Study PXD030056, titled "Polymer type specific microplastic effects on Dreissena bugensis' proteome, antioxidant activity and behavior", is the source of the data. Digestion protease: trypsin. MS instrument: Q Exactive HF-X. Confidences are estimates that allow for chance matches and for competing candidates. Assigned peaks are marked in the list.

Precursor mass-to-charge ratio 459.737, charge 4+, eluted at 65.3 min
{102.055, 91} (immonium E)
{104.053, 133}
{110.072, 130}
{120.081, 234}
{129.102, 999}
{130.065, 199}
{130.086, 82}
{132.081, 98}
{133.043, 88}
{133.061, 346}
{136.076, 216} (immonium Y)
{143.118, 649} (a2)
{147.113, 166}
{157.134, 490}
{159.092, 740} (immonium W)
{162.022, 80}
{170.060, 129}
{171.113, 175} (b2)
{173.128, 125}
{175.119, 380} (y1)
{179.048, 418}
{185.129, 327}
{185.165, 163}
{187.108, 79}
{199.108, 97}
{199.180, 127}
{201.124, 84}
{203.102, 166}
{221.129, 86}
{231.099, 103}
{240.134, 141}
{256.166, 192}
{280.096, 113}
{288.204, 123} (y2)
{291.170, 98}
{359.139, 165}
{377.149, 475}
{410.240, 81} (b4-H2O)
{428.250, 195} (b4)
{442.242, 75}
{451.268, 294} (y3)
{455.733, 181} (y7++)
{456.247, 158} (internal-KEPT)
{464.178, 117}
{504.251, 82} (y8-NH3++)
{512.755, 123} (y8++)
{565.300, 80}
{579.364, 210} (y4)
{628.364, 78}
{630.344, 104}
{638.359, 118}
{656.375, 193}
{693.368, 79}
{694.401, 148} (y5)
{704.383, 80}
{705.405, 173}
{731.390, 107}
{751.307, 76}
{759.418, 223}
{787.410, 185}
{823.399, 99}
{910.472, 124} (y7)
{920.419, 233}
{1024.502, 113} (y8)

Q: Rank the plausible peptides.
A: GIKEPTWNSEDKYIR, 99%

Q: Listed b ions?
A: b2 and b4.

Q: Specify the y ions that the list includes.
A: y1, y2, y3, y4, y5, y7 and y8.